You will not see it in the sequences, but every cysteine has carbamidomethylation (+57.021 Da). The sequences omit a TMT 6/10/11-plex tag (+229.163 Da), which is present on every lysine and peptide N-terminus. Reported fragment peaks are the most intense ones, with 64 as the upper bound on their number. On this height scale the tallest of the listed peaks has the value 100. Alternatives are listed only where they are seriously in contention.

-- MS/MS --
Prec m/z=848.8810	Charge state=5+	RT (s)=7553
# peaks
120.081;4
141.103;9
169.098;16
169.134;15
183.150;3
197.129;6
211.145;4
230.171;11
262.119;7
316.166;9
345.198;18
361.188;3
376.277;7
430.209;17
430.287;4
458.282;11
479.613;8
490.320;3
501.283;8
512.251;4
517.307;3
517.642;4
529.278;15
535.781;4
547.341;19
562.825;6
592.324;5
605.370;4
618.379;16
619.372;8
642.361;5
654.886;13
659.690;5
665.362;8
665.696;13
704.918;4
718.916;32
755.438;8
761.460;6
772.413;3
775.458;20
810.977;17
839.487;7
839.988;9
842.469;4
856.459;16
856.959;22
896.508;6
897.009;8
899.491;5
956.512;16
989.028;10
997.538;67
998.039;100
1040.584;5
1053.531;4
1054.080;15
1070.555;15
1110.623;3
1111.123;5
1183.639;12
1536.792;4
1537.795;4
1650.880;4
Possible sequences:
1. DLPLYRHIAQLAGNSDLILPVPAFNVINGGSHAGNK 90%
Modifications: only the fixed ones; Molecular formula: C186[13C]8H309N51[15N]2O53; Monoisotopic mass: 4239.3322 Da; Mass error: +8.6 ppm; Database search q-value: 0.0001; Protein: Gamma-enolase (Eno2, P17183); Protein positions: 127-162; Neutral mass: 4239.369 Da; Stretches of unproven order: P3-H7, S15-D16, L19-V21, P22-A23, F24-V26
Assigned peaks:
120.081 immonium F
141.103 internal-PA-28
169.098 internal-PA
169.134 internal-PV-28
183.150 internal-LP-28
197.129 internal-PV
211.145 internal-LP
230.171 cleaved tag
262.119 internal-FN
316.166 internal-PAF
345.198 b1
361.188 internal-FNV
376.277 y1
430.209 internal-PAFN
430.287 a2
458.282 b2
479.613 b10(3+)
490.320 y2
517.307 b11(3+)
517.642 b11(3+) isotope
529.278 internal-PAFNV
535.781 y9(2+)
547.341 y3
562.825 b7(2+)
592.324 y10(2+)
618.379 y4
619.372 b8(2+)
642.361 internal-PAFNVI
654.886 b9(2+)
665.362 b16(3+)
665.696 b16(3+) isotope
718.916 b10(2+)
755.438 y5
772.413 y13(2+)
775.458 b11(2+)
810.977 b12(2+)
839.487 b13(2+)
839.988 b13(2+) isotope
842.469 y6
856.459 y15(2+)
856.959 y15(2+) isotope
896.508 b14(2+)
897.009 b14(2+) isotope
899.491 y7
956.512 y8
989.028 b16-17(2+)
997.538 b16(2+)
998.039 b16(2+) isotope
1053.531 y9-17
1054.080 b17(2+)
1070.555 y9
1110.623 b18(2+)
1111.123 b18(2+) isotope
1183.639 y10

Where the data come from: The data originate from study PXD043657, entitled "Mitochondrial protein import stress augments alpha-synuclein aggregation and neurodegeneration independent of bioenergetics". organism=Mus musculus. Sample conditions: material: spinal cord, Triton X-100 insoluble fraction; extract: 0.5% Triton X-100 insoluble fraction. Proteins were proteolysed with trypsin. Instrument of acquisition: Orbitrap Fusion Lumos.